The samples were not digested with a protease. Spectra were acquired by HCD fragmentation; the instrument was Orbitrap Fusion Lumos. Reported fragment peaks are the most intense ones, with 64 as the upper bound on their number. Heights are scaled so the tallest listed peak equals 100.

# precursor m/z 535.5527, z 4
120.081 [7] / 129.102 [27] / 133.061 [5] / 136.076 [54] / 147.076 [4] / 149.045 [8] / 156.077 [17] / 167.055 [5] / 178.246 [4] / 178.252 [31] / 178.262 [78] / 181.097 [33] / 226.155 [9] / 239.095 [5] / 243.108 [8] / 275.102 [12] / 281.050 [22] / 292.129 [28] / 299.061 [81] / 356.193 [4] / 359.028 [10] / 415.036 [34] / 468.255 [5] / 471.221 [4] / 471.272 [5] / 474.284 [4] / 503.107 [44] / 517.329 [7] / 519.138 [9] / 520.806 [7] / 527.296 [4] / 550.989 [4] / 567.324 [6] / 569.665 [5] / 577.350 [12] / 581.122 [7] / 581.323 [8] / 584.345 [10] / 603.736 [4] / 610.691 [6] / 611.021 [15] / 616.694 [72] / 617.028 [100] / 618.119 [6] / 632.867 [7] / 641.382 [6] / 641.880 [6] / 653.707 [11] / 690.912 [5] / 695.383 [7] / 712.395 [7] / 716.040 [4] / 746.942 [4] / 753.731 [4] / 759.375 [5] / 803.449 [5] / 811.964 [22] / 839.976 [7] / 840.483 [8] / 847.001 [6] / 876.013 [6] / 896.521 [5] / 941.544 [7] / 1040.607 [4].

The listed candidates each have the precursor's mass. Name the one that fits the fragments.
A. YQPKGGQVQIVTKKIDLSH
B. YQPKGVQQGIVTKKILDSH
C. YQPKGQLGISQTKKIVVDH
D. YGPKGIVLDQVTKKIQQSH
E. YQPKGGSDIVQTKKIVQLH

A fits best.

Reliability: near certain
Assignments:
617.03  y17³⁺+i
616.69  y17³⁺
136.08  Y immonium
292.13  b2
811.96  y15²⁺
156.08  y1
275.10  b2-NH3
577.35  y10²⁺
584.35  y16³⁺
840.48  y7
243.11  y2
520.81  y9²⁺
941.54  y8
712.40  y6
632.87  y11-NH3²⁺
876.01  y16²⁺
641.88  y11²⁺+i
567.32  PKGGQV internal
641.38  y11²⁺
803.45  y15-NH3²⁺
471.27  y8²⁺
690.91  y12²⁺
759.38  b7
468.26  PKGGQ internal
471.22  y4
356.19  y3
1040.61  y9